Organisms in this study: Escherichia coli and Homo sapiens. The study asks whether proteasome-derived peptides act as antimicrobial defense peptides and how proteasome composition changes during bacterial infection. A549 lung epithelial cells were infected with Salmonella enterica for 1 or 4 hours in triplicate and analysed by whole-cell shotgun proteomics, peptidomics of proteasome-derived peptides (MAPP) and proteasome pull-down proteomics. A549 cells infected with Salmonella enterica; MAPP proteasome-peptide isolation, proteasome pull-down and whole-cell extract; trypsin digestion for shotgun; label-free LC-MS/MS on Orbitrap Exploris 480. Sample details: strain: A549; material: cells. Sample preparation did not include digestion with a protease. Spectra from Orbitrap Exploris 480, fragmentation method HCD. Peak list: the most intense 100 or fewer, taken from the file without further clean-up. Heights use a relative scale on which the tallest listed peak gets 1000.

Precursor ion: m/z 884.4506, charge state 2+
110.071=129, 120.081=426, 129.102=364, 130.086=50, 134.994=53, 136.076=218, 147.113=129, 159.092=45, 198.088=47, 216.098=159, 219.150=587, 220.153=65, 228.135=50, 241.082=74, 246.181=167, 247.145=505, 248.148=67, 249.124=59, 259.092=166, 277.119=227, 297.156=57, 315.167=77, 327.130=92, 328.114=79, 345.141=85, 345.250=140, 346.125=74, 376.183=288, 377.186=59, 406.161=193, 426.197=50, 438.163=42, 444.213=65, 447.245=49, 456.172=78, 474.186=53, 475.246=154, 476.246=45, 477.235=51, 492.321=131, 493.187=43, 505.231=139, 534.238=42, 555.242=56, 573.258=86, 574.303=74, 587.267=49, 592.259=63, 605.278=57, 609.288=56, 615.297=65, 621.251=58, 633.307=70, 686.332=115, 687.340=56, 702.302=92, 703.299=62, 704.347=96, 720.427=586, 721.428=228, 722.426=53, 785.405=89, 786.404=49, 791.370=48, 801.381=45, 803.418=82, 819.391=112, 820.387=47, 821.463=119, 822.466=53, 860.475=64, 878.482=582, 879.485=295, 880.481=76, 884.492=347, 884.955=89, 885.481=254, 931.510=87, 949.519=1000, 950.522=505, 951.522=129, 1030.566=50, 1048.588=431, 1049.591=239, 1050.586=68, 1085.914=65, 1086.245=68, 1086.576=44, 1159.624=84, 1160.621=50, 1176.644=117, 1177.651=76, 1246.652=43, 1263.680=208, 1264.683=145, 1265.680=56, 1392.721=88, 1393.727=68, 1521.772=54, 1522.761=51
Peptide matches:
#1 VFEESQVAGTPMFVVK (confidence 99%)
Monoisotopic mass: 1766.8913 Da
Precursor error: -2.6 ppm
Intensity explained: 71%
Cleavages seen: 12 of 15
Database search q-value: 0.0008
Source protein: Elongation factor 2 (EEF2, P13639)
Order not shown by the fragments: V1-F2, T10-M12
Peaks accounted for: 120.081 [immonium F] | 129.102 [y1-18] | 130.086 [y1-17] | 147.113 [y1] | 198.088 [int. SQ-18] | 216.098 [int. SQ] | 219.150 [a2] | 220.153 [a2 isotope] | 228.135 [int. QV] | 241.082 [int. EE-18] | 246.181 [y2] | 247.145 [b2] | 248.148 [b2 isotope] | 249.124 [int. FE-28] | 259.092 [int. EE] | 277.119 [int. FE] | 297.156 [int. SQV-18] | 315.167 [int. SQV] | 327.130 [int. ESQ-18] | 328.114 [int. EES-18] | 345.141 [int. ESQ] | 345.250 [y3] | 346.125 [int. EES] | 376.183 [b3] | 377.186 [b3 isotope] | 406.161 [int. FEE] | 444.213 [int. ESQV] | 474.186 [int. EESQ] | 477.235 [a4] | 492.321 [y4] | 505.231 [b4] | 574.303 [int. PMFVV] | 592.259 [b5] | 801.381 [b7-18] | 819.391 [b7] | 820.387 [b7 isotope] | 821.463 [y7] | 822.466 [y7 isotope] | 860.475 [y8-18] | 878.482 [y8] | 879.485 [y8 isotope] | 880.481 [y8 2nd isotope] | 931.510 [y9-18] | 949.519 [y9] | 950.522 [y9 isotope] | 951.522 [y9 2nd isotope] | 1048.588 [y10] | 1049.591 [y10 isotope] | 1050.586 [y10 2nd isotope] | 1159.624 [y11-17] | 1160.621 [y11-17 isotope] | 1176.644 [y11] | 1177.651 [y11 isotope] | 1246.652 [y12-17] | 1263.680 [y12] | 1264.683 [y12 isotope] | 1265.680 [y12 2nd isotope] | 1392.721 [y13] | 1393.727 [y13 isotope] | 1521.772 [y14]